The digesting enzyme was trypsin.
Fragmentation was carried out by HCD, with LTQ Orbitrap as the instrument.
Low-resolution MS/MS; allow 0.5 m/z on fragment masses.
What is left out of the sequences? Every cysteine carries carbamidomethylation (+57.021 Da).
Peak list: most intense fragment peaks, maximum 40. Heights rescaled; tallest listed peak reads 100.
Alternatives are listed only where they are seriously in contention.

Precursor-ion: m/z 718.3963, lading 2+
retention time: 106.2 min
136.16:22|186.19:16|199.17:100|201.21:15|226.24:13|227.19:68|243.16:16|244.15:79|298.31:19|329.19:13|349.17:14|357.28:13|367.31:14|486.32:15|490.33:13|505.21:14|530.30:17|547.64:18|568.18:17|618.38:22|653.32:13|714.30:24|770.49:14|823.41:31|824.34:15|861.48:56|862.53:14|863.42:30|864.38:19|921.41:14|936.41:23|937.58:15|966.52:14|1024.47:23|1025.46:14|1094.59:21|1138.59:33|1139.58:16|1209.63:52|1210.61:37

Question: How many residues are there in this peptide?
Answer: Residue count: 12.

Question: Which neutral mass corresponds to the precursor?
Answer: Take the m/z, subtract 1.00728, multiply what remains by 2, and you get 1434.778 Da.

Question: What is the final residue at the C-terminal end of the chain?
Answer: K, that is, lysine.

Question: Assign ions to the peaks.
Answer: Imm-Y = 136.16, a2 = 199.17, y2-18 = 226.24, b2 = 227.19, y2 = 244.15, b3 = 298.31, y3 = 357.28, y4 = 486.32, y6 = 714.30, a7 = 823.41, y7 = 861.48, y7 isotope = 862.53, y8 = 1024.47, y8 isotope = 1025.46, y9 = 1138.59, y9 isotope = 1139.58, y10 = 1209.63, y10 isotope = 1210.61

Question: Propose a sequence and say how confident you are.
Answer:
  LLANYFEVEIPK, probability 0.99

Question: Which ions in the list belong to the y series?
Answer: y2, y3, y4, y6, y7, y8, y9 and y10.